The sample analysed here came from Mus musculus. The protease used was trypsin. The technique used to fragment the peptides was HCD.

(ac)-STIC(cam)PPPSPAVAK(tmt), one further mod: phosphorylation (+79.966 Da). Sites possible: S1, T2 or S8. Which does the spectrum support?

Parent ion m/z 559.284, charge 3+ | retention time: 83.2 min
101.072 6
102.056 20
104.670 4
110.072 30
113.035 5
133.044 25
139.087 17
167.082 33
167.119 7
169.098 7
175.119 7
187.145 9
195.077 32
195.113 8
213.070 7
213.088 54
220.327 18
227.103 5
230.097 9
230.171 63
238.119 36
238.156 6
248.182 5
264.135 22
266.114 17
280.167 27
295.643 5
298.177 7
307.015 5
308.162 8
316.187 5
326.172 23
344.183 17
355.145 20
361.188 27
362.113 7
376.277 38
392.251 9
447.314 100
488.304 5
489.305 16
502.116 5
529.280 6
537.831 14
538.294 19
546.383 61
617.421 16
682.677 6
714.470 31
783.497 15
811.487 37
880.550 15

Modification at S8 explains b3 at 344.183 and y8^2+ at 538.294; modification at T2 does not. S8 fits b3 at 344.183 and y8^2+ at 538.294; the alternative, S1, fails to. Result: site S8, (ac)-STIC(cam)PPPS(ph)PAVAK(tmt).

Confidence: confident, 99%
Assigned peaks:
| m/z | ion |
|---|---|
| 102.056 | a1 |
| 133.044 | immonium C(cam) |
| 167.119 | int(PP-CO) |
| 169.098 | int(PA) |
| 195.113 | int(PP) |
| 213.088 | b2-H2O |
| 230.171 | whole tag |
| 316.187 | a3 |
| 326.172 | b3-H2O |
| 344.183 | b3 |
| 355.145 | int(C(cam)PP) |
| 362.113 | int(PPS(ph)) |
| 376.277 | y1 |
| 392.251 | y6-H3PO4^2+ |
| 447.314 | y2 |
| 489.305 | y8-H3PO4^2+ |
| 537.831 | y9-H3PO4^2+ |
| 538.294 | y8^2+ |
| 546.383 | y3 |
| 617.421 | y4 |
| 714.470 | y5 |
| 783.497 | y6-H3PO4 |
| 880.550 | y7-H3PO4 |